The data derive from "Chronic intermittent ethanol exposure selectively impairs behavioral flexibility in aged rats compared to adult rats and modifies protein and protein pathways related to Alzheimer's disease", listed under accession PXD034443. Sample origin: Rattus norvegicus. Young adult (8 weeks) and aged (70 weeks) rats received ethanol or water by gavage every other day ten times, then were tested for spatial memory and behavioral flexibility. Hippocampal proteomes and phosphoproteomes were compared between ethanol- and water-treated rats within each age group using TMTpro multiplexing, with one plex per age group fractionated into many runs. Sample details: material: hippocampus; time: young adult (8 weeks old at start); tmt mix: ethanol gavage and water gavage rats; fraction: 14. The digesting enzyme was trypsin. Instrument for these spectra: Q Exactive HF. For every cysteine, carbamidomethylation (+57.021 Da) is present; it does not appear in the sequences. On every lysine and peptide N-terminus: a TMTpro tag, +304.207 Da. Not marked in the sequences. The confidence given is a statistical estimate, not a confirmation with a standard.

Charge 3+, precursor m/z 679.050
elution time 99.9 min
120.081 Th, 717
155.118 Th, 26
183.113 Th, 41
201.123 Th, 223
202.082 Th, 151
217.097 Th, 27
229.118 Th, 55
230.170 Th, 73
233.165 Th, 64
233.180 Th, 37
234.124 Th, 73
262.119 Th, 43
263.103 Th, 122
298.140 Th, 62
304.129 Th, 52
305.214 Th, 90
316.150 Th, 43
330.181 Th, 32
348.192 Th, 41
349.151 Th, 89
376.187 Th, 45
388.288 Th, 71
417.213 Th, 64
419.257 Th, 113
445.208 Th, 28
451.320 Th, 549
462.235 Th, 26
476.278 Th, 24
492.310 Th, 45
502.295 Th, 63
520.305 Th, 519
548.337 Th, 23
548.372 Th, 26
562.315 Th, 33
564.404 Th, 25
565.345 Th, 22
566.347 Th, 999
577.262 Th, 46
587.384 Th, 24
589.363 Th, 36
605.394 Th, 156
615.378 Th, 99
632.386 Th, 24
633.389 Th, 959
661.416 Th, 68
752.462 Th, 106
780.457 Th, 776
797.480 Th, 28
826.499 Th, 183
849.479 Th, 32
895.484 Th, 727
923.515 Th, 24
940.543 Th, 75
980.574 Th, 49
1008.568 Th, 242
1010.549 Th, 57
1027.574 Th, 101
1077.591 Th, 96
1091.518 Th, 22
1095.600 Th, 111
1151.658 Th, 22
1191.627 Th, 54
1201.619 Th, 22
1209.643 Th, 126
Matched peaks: 451.320 is y1 +K | 566.347 is y2 +D | 826.499 is y4 +FL | 940.543 is y5 +N | 1027.574 is y6 +S | 419.257 is b1 +N | 520.305 is b2 +T | 633.389 is b3 +L | 780.457 is b4 +F | 895.484 is b5 +N[Deamidated] | 1008.568 is b6 +L | 1095.600 is b7 +S | 1209.643 is b8 +N | 548.337 is y2-H2O | 661.416 is y3-H2O | 923.515 is y5-NH3 | 1010.549 is y6-NH3 | 562.315 is y7-NH3++ | 502.295 is b2-H2O | 615.378 is b3-H2O | 1077.591 is b7-H2O | 1191.627 is b8-H2O | 492.310 is a2 | 605.394 is a3 | 752.462 is a4 | 980.574 is a6 | 183.113 is internal LS-H2O | 201.123 is internal LS | 202.082 is internal SN | 229.118 is internal N[Deamidated]L | 234.124 is internal NF-CO | 262.119 is internal NF | 263.103 is internal FN[Deamidated] | 298.140 is internal N[Deamidated]LS-H2O | 316.150 is internal N[Deamidated]LS | 349.151 is internal SNF | 376.187 is internal LFN[Deamidated] | 462.235 is internal LSNF | 120.081 is imm(F) | 305.214 is whole tag
Proposed peptide: NTLFN[Deamidated]LSNFLDK, 0.99
Chemical formula: C81[13C]14H149N17[15N]4O27; Theoretical neutral mass: 2034.1283 Da; Share of listed intensity explained: 90%; Bond coverage: 10 of 11; Neutral mass: 2034.128 Da